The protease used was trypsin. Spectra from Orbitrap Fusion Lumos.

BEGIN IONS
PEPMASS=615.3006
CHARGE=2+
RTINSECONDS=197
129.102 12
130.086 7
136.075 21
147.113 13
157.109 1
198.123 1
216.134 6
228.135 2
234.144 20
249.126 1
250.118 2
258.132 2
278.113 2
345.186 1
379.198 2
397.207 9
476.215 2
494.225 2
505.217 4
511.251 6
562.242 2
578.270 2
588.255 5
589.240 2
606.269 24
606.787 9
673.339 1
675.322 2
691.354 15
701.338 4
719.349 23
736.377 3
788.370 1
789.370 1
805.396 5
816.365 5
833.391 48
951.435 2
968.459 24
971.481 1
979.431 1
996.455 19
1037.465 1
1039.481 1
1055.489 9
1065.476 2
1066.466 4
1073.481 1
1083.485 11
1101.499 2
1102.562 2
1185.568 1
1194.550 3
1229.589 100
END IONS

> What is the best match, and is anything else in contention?
1) RSTC(cam)TINYSK, high

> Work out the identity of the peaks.
y(1)-18 = 129.10 | y(1)-17 = 130.09 | imm(Y) = 136.08 | y(1) = 147.11 | y(2)-18 = 216.13 | int(IN) = 228.14 | y(2) = 234.14 | int(NY-28) = 250.12 | int(NY) = 278.11 | b(3) = 345.19 | y(3)-18 = 379.20 | y(3) = 397.21 | int(TC(cam)TI) = 476.22 | y(4)-17 = 494.23 | b(4) = 505.22 | y(4) = 511.25 | a(5) = 578.27 | b(5)-18 = 588.26 | b(5)-17 = 589.24 | b(5) = 606.27 | prec-17^2 = 606.79 | a(6) = 691.35 | b(6)-18 = 701.34 | b(6) = 719.35 | a(7) = 805.40 | b(7)-17 = 816.37 | b(7) = 833.39 | a(8) = 968.46 | b(8)-17 = 979.43 | b(8) = 996.46 | y(9)-18 = 1055.49 | b(9)-18 = 1065.48 | b(9)-17 = 1066.47 | y(9) = 1073.48 | b(9) = 1083.49 | prec = 1229.59

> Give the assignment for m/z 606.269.
The identity of the m/z 606.269 peak is b(5): the first 5 residues (RSTCT), charge 1+.

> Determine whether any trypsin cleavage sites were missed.
1 missed: after R1.